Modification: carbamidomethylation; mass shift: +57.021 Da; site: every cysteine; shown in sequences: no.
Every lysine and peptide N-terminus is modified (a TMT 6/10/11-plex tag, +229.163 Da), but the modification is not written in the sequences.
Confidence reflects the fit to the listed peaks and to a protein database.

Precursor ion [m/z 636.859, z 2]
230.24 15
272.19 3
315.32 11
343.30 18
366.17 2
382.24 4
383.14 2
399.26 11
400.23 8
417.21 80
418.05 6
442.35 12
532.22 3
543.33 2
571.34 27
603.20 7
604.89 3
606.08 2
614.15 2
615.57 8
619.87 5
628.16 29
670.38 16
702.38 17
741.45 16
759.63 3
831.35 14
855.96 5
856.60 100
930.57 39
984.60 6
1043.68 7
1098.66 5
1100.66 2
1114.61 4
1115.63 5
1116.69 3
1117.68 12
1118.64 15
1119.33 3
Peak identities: 417.21 is y3+ +QNR; 532.22 is y4+ +D; 603.20 is y5+ +A; 702.38 is y6+ +V; 831.35 is y7+ +E; 930.57 is y8+ +V; 343.30 is b1+ +I; 442.35 is b2+ +V; 571.34 is b3+ +E; 670.38 is b4+ +V; 741.45 is b5+ +A; 856.60 is b6+ +D; 984.60 is b7+ +Q; 1098.66 is b8+ +N; 272.19 is y2-NH3+; 399.26 is y3-H2O+; 315.32 is a1+; 543.33 is a3+; 628.16 is precursor-H2O++; 418.05 is y3+ M+1
Likeliest peptide: IVEVADQNR
Assignment confidence: confident, 99%
Modifications: only the fixed ones | Theoretical neutral mass: 1271.7037 Da | Matched intensity: 79% | Bond coverage: 8 of 8 | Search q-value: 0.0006 | Source protein: 60 ribosomal protein L14 (PAPYR_418, A0ABQ8UZG2) | Organism: Paratrimastix pyriformis | Measured neutral mass: 1271.703 Da | Order taken from the database: none

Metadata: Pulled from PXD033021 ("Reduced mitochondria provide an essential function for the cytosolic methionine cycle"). The analysed material came from Paratrimastix pyriformis. Recorded for this sample: material: cells; tmt channels: differential centrifugation subcellular fractions (LOPIT). The sample was digested using trypsin. Mass spectrometer: Orbitrap Fusion. Fragmentation method: CID. The fragment scans are low resolution (about ±0.5 m/z).